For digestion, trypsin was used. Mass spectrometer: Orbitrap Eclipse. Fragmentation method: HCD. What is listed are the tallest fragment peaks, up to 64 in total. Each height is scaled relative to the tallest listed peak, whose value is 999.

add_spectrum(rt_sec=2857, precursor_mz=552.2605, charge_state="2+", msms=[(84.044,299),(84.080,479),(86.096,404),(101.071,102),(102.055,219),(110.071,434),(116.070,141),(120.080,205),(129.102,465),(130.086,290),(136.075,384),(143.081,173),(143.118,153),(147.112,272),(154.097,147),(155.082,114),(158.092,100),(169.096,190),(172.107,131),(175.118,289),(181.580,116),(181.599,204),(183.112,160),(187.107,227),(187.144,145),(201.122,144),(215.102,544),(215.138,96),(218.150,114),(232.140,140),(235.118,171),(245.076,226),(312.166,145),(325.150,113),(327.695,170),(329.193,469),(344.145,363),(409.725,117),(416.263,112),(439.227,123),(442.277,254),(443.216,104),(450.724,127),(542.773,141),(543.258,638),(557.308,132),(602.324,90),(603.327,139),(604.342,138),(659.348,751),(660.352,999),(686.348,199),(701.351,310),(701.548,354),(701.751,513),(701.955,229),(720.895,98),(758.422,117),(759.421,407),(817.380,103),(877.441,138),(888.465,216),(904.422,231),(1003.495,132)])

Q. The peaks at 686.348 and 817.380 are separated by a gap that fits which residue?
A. The gap equals 131.032 and corresponds to methionine (M), which has a residue mass of 131.040.

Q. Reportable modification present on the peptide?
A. Nope.

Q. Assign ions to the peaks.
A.
175.118: y1
232.140: y2
329.193: y3
442.277: y4
557.308: y5
686.348: y6
817.380: y7
904.422: y8
158.092: y1-NH3
312.166: y3-NH3
101.071: a1
172.107: a2
543.258: p-H2O++
84.044: imm E-H2O
86.096: imm L/I
102.055: imm E

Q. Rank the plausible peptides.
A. QASMEDIPGR
ID confidence: secure
Probably co-isolated: VDEVGGEALGR, charge 2, m/z 551.28; its peaks: b2 215.102, b3 344.145, y4 416.263, b4 443.216, y6 602.324, y7 659.348